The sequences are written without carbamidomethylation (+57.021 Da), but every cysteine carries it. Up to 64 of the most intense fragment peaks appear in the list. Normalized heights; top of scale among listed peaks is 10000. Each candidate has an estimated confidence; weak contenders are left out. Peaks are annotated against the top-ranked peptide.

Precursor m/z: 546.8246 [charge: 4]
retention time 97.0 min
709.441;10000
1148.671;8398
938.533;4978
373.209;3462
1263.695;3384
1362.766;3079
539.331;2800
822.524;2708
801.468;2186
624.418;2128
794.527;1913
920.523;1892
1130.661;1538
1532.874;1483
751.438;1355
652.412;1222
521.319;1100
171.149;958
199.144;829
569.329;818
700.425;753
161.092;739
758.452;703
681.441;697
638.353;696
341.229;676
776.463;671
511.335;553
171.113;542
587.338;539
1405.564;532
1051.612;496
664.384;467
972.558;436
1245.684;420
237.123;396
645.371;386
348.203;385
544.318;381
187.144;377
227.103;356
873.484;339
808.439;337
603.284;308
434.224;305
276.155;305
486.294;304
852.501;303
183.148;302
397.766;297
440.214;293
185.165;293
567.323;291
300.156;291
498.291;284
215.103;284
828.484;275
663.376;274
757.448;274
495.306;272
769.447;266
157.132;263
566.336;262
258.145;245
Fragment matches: no assignments
Sequence: no confident match
Measured neutral mass: 2183.269 Da

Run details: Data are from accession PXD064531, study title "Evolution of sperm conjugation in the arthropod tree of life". Sample conditions: organism: Lepyronia quadrangularis; material: spermatostyles (pooled from several males); extract: SDS-PAGE gel slice, in-gel tryptic digest; fraction: gel slice 2. Proteolysis was carried out with trypsin. What were the spectra measured on? Orbitrap Fusion Lumos.